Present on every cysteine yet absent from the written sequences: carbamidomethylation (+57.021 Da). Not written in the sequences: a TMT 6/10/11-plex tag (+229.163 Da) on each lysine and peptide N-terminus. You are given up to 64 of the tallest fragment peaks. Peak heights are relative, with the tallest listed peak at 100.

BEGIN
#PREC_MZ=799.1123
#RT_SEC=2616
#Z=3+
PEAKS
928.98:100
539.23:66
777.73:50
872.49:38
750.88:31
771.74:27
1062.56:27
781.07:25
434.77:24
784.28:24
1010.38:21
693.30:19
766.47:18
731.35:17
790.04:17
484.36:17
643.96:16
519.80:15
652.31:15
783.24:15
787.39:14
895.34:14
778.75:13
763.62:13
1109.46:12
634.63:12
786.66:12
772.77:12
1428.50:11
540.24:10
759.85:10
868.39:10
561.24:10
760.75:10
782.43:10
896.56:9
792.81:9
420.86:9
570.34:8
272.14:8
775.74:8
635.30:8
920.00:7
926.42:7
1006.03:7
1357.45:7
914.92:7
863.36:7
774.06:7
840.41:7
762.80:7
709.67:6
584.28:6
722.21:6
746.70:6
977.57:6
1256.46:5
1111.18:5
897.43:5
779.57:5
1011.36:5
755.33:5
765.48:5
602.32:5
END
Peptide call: LLQFHVATM[Oxidation]VDNELPGLPR
Estimated probability: 0.90
Precursor mass error: +9.1 ppm; Matched intensity: 58%; Taxon: Homo sapiens; Precursor neutral mass: 2394.315 Da
Ions assigned: y2 (272.14) | y5 (539.23) | y6 (652.31) | y8 (895.34) | y9 (1010.38) | y10 (1109.46) | y11 (1256.46) | y12 (1357.45) | y13 (1428.50) | b3 (584.28) | b4 (731.35) | b5 (868.39) | b5++ (434.77) | b6++ (484.36) | b7++ (519.80) | b8++ (570.34) | b9++ (643.96) | b10++ (693.30) | b11++ (750.88) | b13++ (872.49) | b14++ (928.98) | b15++ (977.57) | b16++ (1006.03) | b17++ (1062.56) | b18++ (1111.18) | y14-H2O++ (755.33) | b13-H2O++ (863.36) | b14-H2O++ (920.00) | a5 (840.41) | y5 M+1 (540.24) | y9 M+1 (1011.36)

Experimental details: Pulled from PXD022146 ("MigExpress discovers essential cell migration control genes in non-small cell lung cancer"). The biological material was derived from Homo sapiens. Sample details: material: cultured cells (cell lysate); medium: RPMI with 10% FBS. The digestion used trypsin. Acquisition: CID on Orbitrap Fusion Lumos. Fragments were measured at unit resolution, so match them within 0.5 m/z.